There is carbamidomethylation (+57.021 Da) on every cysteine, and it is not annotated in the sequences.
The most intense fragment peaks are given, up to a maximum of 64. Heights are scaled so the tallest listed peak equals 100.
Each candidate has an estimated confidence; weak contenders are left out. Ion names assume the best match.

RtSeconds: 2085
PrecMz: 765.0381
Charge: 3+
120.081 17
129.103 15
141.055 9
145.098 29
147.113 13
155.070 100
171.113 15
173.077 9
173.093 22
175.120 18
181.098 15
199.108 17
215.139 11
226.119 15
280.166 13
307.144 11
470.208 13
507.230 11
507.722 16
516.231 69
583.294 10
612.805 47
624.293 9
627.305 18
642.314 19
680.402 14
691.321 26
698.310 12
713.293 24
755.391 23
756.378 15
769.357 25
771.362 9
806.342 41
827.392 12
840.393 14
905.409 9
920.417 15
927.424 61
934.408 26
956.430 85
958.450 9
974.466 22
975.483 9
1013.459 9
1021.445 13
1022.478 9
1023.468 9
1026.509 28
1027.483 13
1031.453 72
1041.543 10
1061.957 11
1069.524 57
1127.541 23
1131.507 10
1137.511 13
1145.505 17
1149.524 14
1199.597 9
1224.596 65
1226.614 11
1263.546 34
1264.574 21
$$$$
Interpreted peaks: b9 at 956.430 | y11 at 1224.596 | y8 at 927.424 | b10 at 1069.524 | y11^2 at 612.805 | y9 at 1026.509 | y6 at 769.357 | y10 at 1127.541 | internal-PTDAEI at 627.305 | y1-H2O at 129.103 | y7 at 840.393 | y1 at 147.113 | y3 at 470.208 | y5 at 698.310 | b8 at 827.392 | y2 at 307.144 | y4 at 583.294 | b6-NH3 at 624.293
Sequence: NAEKPTDAEIPTVSAADIYCK
Reliability: 99%
Chemical formula: C98H157N25O36S | Calculated mass: 2292.0944 Da | Backbone bonds with an ion: 13 of 20 | Neutral mass: 2292.092 Da

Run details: Digest: trypsin. Instrument: LTQ Orbitrap Elite, HCD.